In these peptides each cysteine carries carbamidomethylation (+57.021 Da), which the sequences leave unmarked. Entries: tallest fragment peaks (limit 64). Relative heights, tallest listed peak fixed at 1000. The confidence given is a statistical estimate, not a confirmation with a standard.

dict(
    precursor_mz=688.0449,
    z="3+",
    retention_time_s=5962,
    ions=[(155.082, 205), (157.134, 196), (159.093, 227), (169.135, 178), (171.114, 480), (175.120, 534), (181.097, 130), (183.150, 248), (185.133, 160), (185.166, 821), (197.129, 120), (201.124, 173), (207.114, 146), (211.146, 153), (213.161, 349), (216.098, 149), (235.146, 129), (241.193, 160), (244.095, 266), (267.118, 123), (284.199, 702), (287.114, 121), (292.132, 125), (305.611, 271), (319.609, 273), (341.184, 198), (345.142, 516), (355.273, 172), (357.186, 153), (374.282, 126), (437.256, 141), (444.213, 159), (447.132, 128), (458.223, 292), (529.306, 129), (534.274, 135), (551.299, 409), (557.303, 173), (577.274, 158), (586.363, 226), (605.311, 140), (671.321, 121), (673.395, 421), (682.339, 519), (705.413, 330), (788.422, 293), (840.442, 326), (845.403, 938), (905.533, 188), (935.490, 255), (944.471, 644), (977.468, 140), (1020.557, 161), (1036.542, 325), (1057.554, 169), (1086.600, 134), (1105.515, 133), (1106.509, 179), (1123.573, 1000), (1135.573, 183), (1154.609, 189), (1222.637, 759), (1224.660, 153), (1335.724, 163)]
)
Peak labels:
374.282  y(3) +KVK
586.363  y(5) +PD
673.395  y(6) +S
788.422  y(7) +D
935.490  y(8) +F
1036.542  y(9) +T
1123.573  y(10) +S
1222.637  y(11) +V
1335.724  y(12) +I
840.442  y(16)^2
171.114  b(2) +LG
284.199  b(3) +L
216.098  TGG internal
244.095  GGE internal
341.184  PDK internal
345.142  TGGE internal
Sequence: LGLVTGGEIVSTFDSPDKVK
Reliability: almost certain, 99%
Other contenders: none in contention
Molecular formula: C92H152N22O31 | Theoretical neutral mass: 2061.0994 Da | Matched intensity: 36% | Cleavages seen: 12 of 19 | Taxon: Bombyx mori | Observed mass: 2061.113 Da | Stretches of unproven order: L1-G2, T5-E8, P16-D17, K18-K20

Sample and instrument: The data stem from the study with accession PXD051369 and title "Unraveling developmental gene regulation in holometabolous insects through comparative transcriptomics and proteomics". The sample derives from Bombyx mori. The digest was prepared with trypsin. These are HCD spectra acquired on Orbitrap Exploris 480.